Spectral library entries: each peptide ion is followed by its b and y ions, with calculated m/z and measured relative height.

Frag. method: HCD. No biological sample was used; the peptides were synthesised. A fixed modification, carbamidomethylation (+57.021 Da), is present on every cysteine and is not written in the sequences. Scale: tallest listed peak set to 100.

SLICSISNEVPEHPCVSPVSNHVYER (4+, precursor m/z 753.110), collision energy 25
175.1190 : 4.6 y1+
201.1234 : 68.7 b2+
314.2074 : 35.1 b3+
452.7172 : 2.8 y7++
467.2249 : 4.8 y3+
474.2381 : 14.6 b4+
515.2489 : 4.1 y13+++
550.7778 : 9.4 y9++
560.9352 : 4.3 y14+++
561.2701 : 15.6 b5+
566.2933 : 3.8 y4+
594.2938 : 3.6 y10++
636.3004 : 62.5 y16+++
669.3231 : 25.0 y17+++
674.3542 : 4.4 b6+
712.3373 : 11.7 y18+++
750.3516 : 29.3 y19+++
761.3862 : 3.0 b7+
772.3698 : 26.6 y13++
779.3623 : 100.0 y20+++
817.0570 : 20.7 y21+++
817.3951 : 44.2 y6+
840.8992 : 5.0 y14++
846.0677 : 31.0 y22+++
899.4113 : 42.4 y23+++
904.4272 : 7.3 y7+
905.4205 : 4.7 y15++
937.1059 : 7.2 y24+++
953.9468 : 82.5 y16++
955.4427 : 17.9 b17++
1003.4811 : 16.2 y17++
1003.4955 : 16.2 y8+
1003.9692 : 19.6 b18++
1004.4717 : 15.5 b9+
1068.0023 : 7.1 y18++
1100.5483 : 4.9 y9+
1103.5402 : 3.6 b10+
1125.0238 : 7.2 y19++
1168.5398 : 22.9 y20++
1225.0819 : 3.8 y21++
1268.5979 : 4.0 y22++

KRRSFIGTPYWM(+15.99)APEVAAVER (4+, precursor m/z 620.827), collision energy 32
175.1190 : 21.4 y1+
273.1557 : 0.5 y5++
304.1616 : 5.5 y2+
322.6899 : 0.7 y6++
348.5418 : 2.1 b9+++
387.2112 : 0.6 y7++
402.8962 : 0.8 b10+++
403.2299 : 9.3 y3+
435.7376 : 57.0 y8++
464.9227 : 9.4 b11+++
471.2562 : 4.1 y9++
473.7827 : 12.4 b8++
474.2671 : 25.3 y4+
513.9345 : 15.1 b12+++
522.3091 : 2.0 b9++
537.6135 : 2.6 b13+++
545.3042 : 45.1 y5+
569.9645 : 1.3 b14+++
603.8408 : 100.0 b10++
644.3726 : 38.9 y6+
696.8804 : 62.6 b11++
770.3981 : 27.9 b12++
773.4152 : 18.8 y7+
784.7354 : 1.0 y20+++
805.9166 : 20.0 b13++
870.4680 : 67.6 y8+
918.9644 : 6.2 b15++
941.5051 : 16.7 y9+
1088.5405 : 1.5 y10+

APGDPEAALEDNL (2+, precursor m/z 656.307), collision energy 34
132.1019 : 29.8 y1+
169.0972 : 10.1 b2+
226.1186 : 8.5 b3+
246.1448 : 18.9 y2+
341.1456 : 42.7 b4+
361.1718 : 5.2 y3+
567.2409 : 47.3 b6+
638.2780 : 66.5 b7+
709.3151 : 100.0 b8+
822.3992 : 45.9 b9+
951.4418 : 13.9 b10+
1066.4688 : 21.8 b11+
1180.5117 : 6.6 b12+

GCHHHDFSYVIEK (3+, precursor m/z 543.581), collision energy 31
147.1128 : 55.2 y1+
218.0594 : 10.3 b2+
276.1554 : 31.8 y2+
315.1217 : 20.2 b5++
355.1183 : 18.7 b3+
372.6352 : 84.2 b6++
389.2395 : 28.2 y3+
446.1694 : 30.9 b7++
488.3079 : 18.1 y4+
489.6854 : 41.5 b8++
492.1772 : 22.8 b4+
569.2824 : 32.1 y9++
571.2170 : 100.0 b9++
620.7513 : 98.7 b10++
629.2361 : 8.7 b5+
637.8118 : 36.6 y10++
651.3712 : 18.7 y5+
677.2933 : 11.5 b11++
706.3413 : 38.8 y11++
738.4033 : 39.9 y6+
741.8146 : 9.3 b12++
744.2631 : 12.5 b6+
885.4716 : 29.1 y7+
891.3315 : 2.0 b7+
978.3635 : 7.1 b8+
1000.4986 : 21.7 y8+
1137.5575 : 10.8 y9+
1141.4269 : 13.3 b9+
1240.4952 : 15.5 b10+

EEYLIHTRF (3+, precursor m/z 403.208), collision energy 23
166.0863 : 0.6 y1+
259.0925 : 1.8 b2+
280.6506 : 50.6 y4++
322.1874 : 2.0 y2+
337.1927 : 63.4 y5++
393.7347 : 81.2 y6++
423.2350 : 22.7 y3+
475.2664 : 100.0 y7++
521.7695 : 3.0 b8++
535.2399 : 0.4 b4+
539.7877 : 5.8 y8++
560.2939 : 52.1 y4+
673.3780 : 27.4 y5+
786.4621 : 4.0 y6+

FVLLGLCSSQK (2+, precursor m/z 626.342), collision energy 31
147.1128 : 25.6 y1+
247.1441 : 91.7 b2+
275.1714 : 2.9 y2+
360.2282 : 45.0 b3+
362.2034 : 4.3 y3+
446.7315 : 4.0 y8++
449.2354 : 9.5 y4+
503.2735 : 7.1 y9++
609.2661 : 20.0 y5+
722.3502 : 10.5 y6+
779.3716 : 100.0 y7+
892.4557 : 50.5 y8+
1005.5397 : 56.7 y9+

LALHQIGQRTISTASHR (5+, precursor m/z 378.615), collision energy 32
156.5926 : 12.3 y2++
175.1190 : 40.0 y1+
185.1284 : 12.0 b2+
191.1031 : 2.4 y5+++
200.1086 : 18.6 y3++
235.6271 : 7.4 y4++
286.1510 : 3.9 y5++
312.1779 : 31.1 y2+
329.6670 : 3.1 y6++
399.2099 : 100.0 y3+
405.2180 : 2.3 y11+++
440.2578 : 7.9 b12+++
470.2470 : 54.2 y4+
514.7834 : 3.1 y9++
531.2852 : 19.8 y14+++
559.8251 : 11.0 b10++
563.3300 : 5.9 b5+
571.2947 : 17.1 y5+
578.8127 : 3.4 y10++
607.3234 : 29.9 y11++
658.3267 : 15.6 y6+
663.8655 : 17.3 y12++
727.8948 : 11.8 y13++

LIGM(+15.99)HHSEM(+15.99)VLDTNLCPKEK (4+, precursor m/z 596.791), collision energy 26
147.1128 : 5.3 y1+
227.1754 : 16.5 b2+
276.1554 : 3.2 y2+
461.2160 : 3.4 b8++
495.2579 : 4.5 y8++
501.3031 : 29.4 y4+
534.7337 : 3.6 b9++
552.7713 : 4.7 y9++
575.2762 : 9.3 b15+++
584.2679 : 19.6 b10++
609.3134 : 3.7 y10++
651.9767 : 3.7 y16+++
661.3338 : 23.9 y5+
698.3234 : 24.0 b12++
705.3501 : 3.3 b6+
719.9957 : 100.0 y18+++
732.3653 : 11.6 y12++
748.8472 : 4.5 b13++
757.6904 : 8.5 y19+++
774.4178 : 12.3 y6+
792.3821 : 4.0 b7+
796.8866 : 11.9 y13++
805.8687 : 20.5 b14++
862.4108 : 10.8 b15++
888.4608 : 3.9 y7+
1104.5354 : 8.6 y9+

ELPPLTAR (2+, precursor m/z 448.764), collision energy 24
175.1190 : 0.7 y1+
243.1339 : 4.4 b2+
246.1561 : 0.7 y2+
279.1739 : 1.2 y5++
327.7003 : 100.0 y6++
340.1867 : 0.4 b3+
347.2037 : 1.7 y3+
460.2878 : 0.9 y4+
557.3406 : 9.2 y5+
654.3933 : 15.0 y6+

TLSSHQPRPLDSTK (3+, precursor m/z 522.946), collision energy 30
147.1128 : 13.1 y1+
215.1390 : 18.3 b2+
248.1605 : 1.8 y2+
302.1711 : 1.3 b3+
335.1925 : 10.0 y3+
389.2031 : 1.4 b4+
457.2587 : 5.0 y8++
521.2880 : 4.7 y9++
589.8174 : 13.9 y10++
616.8228 : 4.5 b11++
633.3335 : 13.9 y11++
654.3206 : 2.0 b6+
660.3387 : 5.2 b12++
660.3563 : 5.2 y6+
676.8495 : 100.0 y12++
710.8626 : 1.8 b13++
733.3915 : 6.9 y13++
913.5101 : 11.2 y8+

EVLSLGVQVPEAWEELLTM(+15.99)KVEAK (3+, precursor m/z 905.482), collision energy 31
147.1128 : 12.3 y1+
229.1183 : 50.9 b2+
342.2024 : 21.2 b3+
347.1925 : 7.6 y3+
429.2344 : 11.2 b4+
446.2609 : 10.1 y4+
822.4390 : 12.0 y7+
895.4557 : 100.0 y15++
935.5230 : 11.4 y8+
944.9899 : 29.3 y16++
1009.0192 : 20.8 y17++
1058.5533 : 12.2 y18++
1087.0641 : 30.2 y19++
1143.6061 : 13.1 y20++
1492.7716 : 9.5 y12+
1789.9041 : 27.2 y15+

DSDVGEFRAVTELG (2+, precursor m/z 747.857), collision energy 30
189.1234 : 46.7 y2+
203.0663 : 13.4 b2+
318.0932 : 100.0 b3+
318.1660 : 3.9 y3+
417.1616 : 14.1 b4+
419.2137 : 5.5 y4+
474.1831 : 5.9 b5+
489.2198 : 3.2 b9++
589.2778 : 4.7 b11++
603.2256 : 4.2 b6+
745.4203 : 7.0 y7+
892.4887 : 23.7 y8+
906.3952 : 7.9 b8+
977.4323 : 12.7 b9+
1021.5313 : 9.9 y9+
1076.5007 : 30.5 b10+
1078.5527 : 71.5 y10+
1177.5483 : 18.9 b11+
1292.6481 : 3.4 y12+
1306.5909 : 58.1 b12+